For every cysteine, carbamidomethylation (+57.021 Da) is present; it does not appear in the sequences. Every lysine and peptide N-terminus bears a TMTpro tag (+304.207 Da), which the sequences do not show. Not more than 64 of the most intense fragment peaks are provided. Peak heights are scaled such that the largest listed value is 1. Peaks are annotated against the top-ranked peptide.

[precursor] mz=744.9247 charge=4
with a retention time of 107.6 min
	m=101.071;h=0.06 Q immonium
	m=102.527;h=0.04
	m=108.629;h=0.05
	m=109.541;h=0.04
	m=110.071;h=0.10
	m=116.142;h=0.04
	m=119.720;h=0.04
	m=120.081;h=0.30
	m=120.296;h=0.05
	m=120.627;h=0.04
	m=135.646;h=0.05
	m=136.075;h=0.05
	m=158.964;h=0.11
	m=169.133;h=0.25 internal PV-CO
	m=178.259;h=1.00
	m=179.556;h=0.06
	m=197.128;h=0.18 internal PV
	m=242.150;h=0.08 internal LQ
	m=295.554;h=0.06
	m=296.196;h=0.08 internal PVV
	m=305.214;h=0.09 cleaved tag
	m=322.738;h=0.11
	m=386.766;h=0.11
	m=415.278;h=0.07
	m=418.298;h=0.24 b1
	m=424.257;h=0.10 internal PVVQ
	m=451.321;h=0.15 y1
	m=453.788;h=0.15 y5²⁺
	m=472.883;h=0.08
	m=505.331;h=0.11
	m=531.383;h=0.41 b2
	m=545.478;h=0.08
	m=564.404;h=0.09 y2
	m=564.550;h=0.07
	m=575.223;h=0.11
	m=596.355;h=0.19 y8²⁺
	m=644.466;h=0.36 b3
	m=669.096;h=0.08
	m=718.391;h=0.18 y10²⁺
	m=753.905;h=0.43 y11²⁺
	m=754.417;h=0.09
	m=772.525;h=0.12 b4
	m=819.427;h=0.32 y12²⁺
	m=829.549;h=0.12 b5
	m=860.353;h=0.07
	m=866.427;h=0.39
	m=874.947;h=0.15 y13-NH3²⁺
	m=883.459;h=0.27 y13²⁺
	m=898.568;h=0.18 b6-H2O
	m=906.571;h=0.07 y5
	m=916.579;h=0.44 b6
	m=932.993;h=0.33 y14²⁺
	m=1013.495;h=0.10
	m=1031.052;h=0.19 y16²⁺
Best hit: IILQGSPVVQMAEDAVDGERLK
Reliability: 99%
Other possibilities: nothing close
Modified residues: only the fixed ones
Formula: C118[13C]14H224N30[15N]4O40S
Monoisotopic mass: 2975.6611 Da
Intensity explained: 60%
Bonds covered: 15 of 21
Precursor neutral mass: 2975.670 Da
Order not shown by the fragments: P7-V8, E13-D14, A15-D17, G18-R20

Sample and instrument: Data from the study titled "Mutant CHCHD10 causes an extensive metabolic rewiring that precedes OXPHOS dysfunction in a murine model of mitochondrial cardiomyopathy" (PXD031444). The sample was prepared from Mus musculus. Sample details: material: heart. Peptides were produced with trypsin as the protease. Instrument: Orbitrap Fusion Lumos (fragmentation by HCD).